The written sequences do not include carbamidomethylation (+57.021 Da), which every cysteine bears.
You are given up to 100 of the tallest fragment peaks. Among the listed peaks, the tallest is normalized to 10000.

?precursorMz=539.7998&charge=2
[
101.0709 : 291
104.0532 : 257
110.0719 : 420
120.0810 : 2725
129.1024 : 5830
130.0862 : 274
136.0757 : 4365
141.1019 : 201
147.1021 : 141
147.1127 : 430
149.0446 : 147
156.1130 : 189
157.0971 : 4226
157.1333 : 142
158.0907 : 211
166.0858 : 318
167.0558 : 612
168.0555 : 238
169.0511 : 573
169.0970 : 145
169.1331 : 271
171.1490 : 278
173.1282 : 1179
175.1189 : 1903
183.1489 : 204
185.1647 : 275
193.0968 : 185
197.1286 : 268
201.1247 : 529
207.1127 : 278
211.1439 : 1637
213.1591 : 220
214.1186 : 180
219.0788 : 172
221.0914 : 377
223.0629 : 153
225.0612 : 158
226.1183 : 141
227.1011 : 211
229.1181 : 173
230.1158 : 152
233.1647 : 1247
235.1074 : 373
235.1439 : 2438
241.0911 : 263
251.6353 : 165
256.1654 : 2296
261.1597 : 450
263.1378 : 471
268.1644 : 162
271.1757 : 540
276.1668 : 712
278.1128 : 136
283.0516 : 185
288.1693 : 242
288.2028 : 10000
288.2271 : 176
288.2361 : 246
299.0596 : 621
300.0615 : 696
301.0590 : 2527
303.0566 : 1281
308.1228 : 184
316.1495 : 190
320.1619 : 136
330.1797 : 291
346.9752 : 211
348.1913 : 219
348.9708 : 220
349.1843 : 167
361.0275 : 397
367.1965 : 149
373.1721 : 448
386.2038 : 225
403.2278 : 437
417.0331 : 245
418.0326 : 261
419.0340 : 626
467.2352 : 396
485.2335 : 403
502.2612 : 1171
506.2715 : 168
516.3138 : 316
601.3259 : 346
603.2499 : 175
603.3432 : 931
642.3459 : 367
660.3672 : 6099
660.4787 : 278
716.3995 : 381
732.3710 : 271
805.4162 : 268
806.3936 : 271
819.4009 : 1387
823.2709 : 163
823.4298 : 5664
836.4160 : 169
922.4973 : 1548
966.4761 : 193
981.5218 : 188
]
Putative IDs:
1) GVVYGSLDIR	99%
Theoretical neutral mass: 1077.5819 Da; Mass error: +3.0 ppm; Matched intensity: 63%; Cleavages seen: 8 of 9; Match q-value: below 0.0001; Protein match: Nephrocystin 3-like N-terminal domain-containing protein (CHLRE_01g039500v5, A0A2K3E799); Neutral mass: 1077.585 Da
Annotation:
| m/z | ion |
|---|---|
| 288.2028 | y2 |
| 660.3672 | y6 |
| 129.1024 | a2 |
| 823.4298 | y7 |
| 136.0757 | Y immonium |
| 157.0971 | b2 |
| 235.1439 | int. VY-CO |
| 256.1654 | b3 |
| 175.1189 | y1 |
| 922.4973 | y8 |
| 173.1282 | int. SL-CO |
| 603.3432 | y5 |
| 271.1757 | y2-NH3 |
| 201.1247 | int. SL |
| 263.1378 | int. VY |
| 373.1721 | int. GSLD |
| 403.2278 | y3 |
| 221.0914 | int. YG |
| 516.3138 | y4 |
| 805.4162 | y7-H2O |
| 386.2038 | y3-NH3 |
| 158.0907 | y1-NH3 |
| 316.1495 | int. SLD |
| 193.0968 | int. YG-CO |
| 308.1228 | int. YGS |
| 229.1181 | int. LD |
| 320.1619 | int. VYG |
Likely also present: LFSMVPETR (2+), giving b2 261.1597, y2 276.1668, b3 348.1913, y4 502.2612, y5 601.3259, y6 732.3710, y7 819.4009, y8 966.4761

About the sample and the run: The sample was obtained from Chlamydomonas reinhardtii. Sample details: strain: 21gr (CC-1690, mt+); genotype: wild type; material: cilia. Digestion protease: trypsin. The instrument in this experiment was Q Exactive HF; ions were fragmented by HCD.